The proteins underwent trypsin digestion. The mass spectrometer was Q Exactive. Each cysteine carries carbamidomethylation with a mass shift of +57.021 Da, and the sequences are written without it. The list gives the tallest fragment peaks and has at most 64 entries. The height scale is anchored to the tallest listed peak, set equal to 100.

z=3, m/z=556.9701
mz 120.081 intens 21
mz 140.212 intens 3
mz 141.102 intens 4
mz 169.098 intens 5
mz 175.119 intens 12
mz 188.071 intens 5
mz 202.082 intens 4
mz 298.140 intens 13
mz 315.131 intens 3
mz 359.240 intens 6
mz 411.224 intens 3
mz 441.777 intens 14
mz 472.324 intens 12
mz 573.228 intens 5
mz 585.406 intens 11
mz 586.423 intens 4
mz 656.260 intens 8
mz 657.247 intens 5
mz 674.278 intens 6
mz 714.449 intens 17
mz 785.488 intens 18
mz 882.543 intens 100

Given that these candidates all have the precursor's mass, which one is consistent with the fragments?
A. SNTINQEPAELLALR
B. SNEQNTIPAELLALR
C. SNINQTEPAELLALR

Answer B: SNEQNTIPAELLALR. b and y ions matched: 9 for A, 11 for B and 9 for C.

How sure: 99%
Assignments:
175.12 y1
359.24 y3
472.32 y4
585.41 y5
714.45 y6
785.49 y7
882.54 y8
441.78 y8++
202.08 b2
573.23 b5
674.28 b6
656.26 b6-H2O
657.25 b6-NH3
141.10 PA-CO internal
169.10 PA internal
298.14 PAE internal
411.22 IPAE internal